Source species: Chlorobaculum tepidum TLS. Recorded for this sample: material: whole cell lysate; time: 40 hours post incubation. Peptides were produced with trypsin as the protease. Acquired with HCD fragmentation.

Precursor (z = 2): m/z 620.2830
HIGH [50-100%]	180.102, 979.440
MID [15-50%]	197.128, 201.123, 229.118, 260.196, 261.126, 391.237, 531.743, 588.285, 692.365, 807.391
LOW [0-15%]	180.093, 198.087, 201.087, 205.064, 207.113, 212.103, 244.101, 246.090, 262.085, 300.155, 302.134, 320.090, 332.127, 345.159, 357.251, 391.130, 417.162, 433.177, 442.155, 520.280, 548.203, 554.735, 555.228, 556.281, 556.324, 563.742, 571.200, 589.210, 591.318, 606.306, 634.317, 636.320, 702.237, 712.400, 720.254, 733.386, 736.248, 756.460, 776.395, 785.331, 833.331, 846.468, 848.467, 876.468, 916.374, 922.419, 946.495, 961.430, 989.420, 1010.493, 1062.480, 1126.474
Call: LM[Oxidation]GDDTAEMIK
Estimated probability: 0.99
Formula: C50H86N12O20S2; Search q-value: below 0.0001; Protein match: Transcriptional regulator, putative (CT0903, Q8KDZ1); Taxon: Chlorobaculum tepidum; Measured neutral mass: 1238.551 Da
Matched peaks: b2-CH4SO (197.128), y2 (260.196), b2 (261.126), internal-TAE (302.134), internal-M[Oxidation]GD (320.090), internal-AEM (332.127), y3 (391.237), internal-DTAE (417.162), b4 (433.177), y4 (520.280), y10-CH4SO 2+ (531.743), b5 (548.203), y10-H2O 2+ (554.735), y10-NH3 2+ (555.228), y10 2+ (563.742), p-CH4SO 2+ (588.285), y5 (591.318), y6 (692.365), b8-CH4SO (785.331), y7 (807.391), b9-CH4SO (916.374), y8 (922.419), y9-H2O (961.430), y9 (979.440), y10-CH4SO (1062.480), y10 (1126.474)
Likely also present: M[Oxidation]NELVEAATRS, 2+, precursor 618.80. Ions: b2 (262.085), b3 (391.130), y6 (634.317), y7 (733.386), y8 (846.468)